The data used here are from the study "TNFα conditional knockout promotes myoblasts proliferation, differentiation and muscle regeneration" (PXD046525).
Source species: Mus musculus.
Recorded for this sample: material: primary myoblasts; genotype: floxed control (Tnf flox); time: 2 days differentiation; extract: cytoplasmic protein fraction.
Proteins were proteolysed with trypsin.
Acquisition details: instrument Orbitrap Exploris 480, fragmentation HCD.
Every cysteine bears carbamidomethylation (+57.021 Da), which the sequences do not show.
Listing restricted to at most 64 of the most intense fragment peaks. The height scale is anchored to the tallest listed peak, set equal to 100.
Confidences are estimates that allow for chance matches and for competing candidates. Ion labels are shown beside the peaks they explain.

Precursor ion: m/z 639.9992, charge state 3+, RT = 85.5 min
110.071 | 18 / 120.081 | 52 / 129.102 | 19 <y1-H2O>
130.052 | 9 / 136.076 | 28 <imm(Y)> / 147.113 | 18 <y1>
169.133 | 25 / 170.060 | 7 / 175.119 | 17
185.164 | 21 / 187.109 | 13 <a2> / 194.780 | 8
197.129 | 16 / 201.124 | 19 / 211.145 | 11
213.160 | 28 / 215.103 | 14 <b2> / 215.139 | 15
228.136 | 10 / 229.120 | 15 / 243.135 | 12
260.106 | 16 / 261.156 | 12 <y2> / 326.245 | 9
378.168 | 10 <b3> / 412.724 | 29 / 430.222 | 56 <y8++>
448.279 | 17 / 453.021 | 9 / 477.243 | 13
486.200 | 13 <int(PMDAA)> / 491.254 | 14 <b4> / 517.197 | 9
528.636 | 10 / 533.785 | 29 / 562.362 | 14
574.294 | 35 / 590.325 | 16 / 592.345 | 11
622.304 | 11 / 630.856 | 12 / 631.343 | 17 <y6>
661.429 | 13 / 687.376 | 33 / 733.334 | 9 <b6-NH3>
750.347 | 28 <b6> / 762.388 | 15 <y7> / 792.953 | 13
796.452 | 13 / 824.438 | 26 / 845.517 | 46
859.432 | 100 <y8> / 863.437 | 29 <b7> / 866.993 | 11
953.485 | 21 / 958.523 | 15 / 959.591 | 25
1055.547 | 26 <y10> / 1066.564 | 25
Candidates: {"VDYIMQLPVPMDAALNK": "secure, 99%"}
Molecular formula: C86H140N20O25S2
Mass error: +0.9 ppm
Backbone bonds with an ion: 10 of 16
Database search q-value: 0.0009
Protein: Ubiquitin carboxyl-terminal hydrolase 5 (Usp5, P56399)
Species: Mus musculus
Precursor neutral mass: 1916.976 Da
Order not fixed by the main ion series: V1-D2, M5-Q6, P8-V9, D12-L15